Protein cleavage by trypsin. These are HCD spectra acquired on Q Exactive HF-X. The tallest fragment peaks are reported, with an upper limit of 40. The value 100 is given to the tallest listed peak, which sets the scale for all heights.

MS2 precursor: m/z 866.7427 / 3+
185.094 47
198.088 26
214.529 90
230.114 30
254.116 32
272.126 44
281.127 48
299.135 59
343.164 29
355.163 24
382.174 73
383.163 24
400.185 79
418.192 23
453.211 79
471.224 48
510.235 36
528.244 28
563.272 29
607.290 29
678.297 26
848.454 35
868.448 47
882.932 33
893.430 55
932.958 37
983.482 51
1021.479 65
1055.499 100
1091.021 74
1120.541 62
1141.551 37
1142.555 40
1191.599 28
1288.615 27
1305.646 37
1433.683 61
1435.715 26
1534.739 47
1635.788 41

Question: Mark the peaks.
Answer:
mz,ion
1055.499,y22++
400.185,b5-H2O
1091.021,y23++
1021.479,y9
1120.541,y10
1433.683,y14
299.135,b4-H2O
893.430,y8
983.482,y20++
471.224,b6-H2O
1534.739,y15
1635.788,y16
1305.646,y12
932.958,y19++
1141.551,y24++
230.114,int. TAG
563.272,y5
528.244,b7-H2O
1191.599,y11
1288.615,y12-NH3
678.297,y6
198.088,b3-H2O
418.192,b5

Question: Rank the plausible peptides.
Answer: GASTTAGSTTGATTGANAVQSKDETADK
Probability correct: 99%
Other candidates: none found

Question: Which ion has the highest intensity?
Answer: Identity of m/z 1055.499: y22++ - the last 22 residues (GSTTGATTGANAVQSKDETADK), charge 2+.

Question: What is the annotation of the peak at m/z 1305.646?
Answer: The peak at m/z 1305.646 is the ion y12, which here means the last 12 residues (NAVQSKDETADK), charge 1+.

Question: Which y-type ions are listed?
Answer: y5, y6, y8, y9, y10, y11, y12, y14, y15, y16, y19, y20, y22, y23 and y24.